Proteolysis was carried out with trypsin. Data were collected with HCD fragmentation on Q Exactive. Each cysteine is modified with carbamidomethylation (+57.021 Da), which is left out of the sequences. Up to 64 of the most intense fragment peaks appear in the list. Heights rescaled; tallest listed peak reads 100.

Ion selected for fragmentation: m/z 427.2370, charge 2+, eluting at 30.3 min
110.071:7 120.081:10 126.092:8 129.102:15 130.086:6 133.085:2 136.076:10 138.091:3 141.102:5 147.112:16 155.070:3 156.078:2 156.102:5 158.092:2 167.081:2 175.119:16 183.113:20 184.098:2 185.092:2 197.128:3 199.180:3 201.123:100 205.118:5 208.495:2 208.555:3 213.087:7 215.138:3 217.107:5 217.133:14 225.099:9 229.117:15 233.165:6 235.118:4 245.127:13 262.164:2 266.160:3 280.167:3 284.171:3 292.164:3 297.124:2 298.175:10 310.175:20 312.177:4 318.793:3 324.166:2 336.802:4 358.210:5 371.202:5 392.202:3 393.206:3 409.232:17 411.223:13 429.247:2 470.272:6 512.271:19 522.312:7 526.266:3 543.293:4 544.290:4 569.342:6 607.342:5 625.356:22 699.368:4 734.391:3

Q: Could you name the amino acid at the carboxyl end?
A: Lysine, i.e. K.

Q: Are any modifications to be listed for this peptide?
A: No, nothing to report.

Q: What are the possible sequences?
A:
1) DLLTTYK, probability 0.98

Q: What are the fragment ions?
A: a2 (201.123); y5 (625.356); y2 (310.175); y4 (512.271); y1 (147.112); b2 (229.117); y1-H2O (129.102); y3 (411.223); imm(Y) (136.076); y1-NH3 (130.086); y5-H2O (607.342); y2-H2O (292.164); internal LT (215.138); internal LT-H2O (197.128)